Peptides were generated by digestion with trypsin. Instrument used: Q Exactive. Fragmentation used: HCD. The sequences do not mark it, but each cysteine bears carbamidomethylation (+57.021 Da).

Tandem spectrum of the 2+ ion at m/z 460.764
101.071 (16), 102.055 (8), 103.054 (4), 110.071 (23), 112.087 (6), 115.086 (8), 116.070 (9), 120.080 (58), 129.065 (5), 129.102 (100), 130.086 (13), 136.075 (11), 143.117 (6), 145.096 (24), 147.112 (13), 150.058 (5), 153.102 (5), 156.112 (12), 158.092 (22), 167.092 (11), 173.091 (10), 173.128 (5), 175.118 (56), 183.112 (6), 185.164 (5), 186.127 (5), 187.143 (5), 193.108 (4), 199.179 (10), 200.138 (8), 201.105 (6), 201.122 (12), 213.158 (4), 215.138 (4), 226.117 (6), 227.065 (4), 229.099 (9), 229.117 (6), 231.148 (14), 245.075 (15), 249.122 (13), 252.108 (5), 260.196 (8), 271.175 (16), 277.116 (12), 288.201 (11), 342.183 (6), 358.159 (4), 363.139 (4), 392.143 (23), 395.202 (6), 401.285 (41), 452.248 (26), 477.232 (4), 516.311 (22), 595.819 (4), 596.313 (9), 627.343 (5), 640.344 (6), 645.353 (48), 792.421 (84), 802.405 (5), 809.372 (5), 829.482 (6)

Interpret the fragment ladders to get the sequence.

Precursor neutral mass is 919.513 Da (m/z 460.764, charge state 2+).

y ladder from the C-terminus, baseline water + proton = 19.018:
y1 175.118: +156.100 = R
y2 288.201: +113.083 = L/I
y3 401.285: +113.084 = L/I
y4 516.311: +115.026 = D
y5 645.353: +129.042 = E
y6 792.421: +147.068 = F
The last y ion falls 128.10 short of MH+, which corresponds to K

KFEDILR is the matched peptide, and its calculated mass is 919.513 Da. Note that the steps do not separate L from I.

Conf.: 0.99
Peak labels:
102.055 → immonium E
112.087 → immonium R-NH3
120.080 → immonium F
158.092 → y1-NH3
175.118 → y1
201.122 → DI-CO internal
227.065 → ED-H2O internal
229.117 → DI internal
245.075 → ED internal
249.122 → FE-CO internal
252.108 → b4-NH3 2+
271.175 → y2-NH3
277.116 → FE internal
288.201 → y2
358.159 → EDI internal
392.143 → FED internal
401.285 → y3
452.248 → p-NH3 2+
516.311 → y4
627.343 → y5-H2O
645.353 → y5
792.421 → y6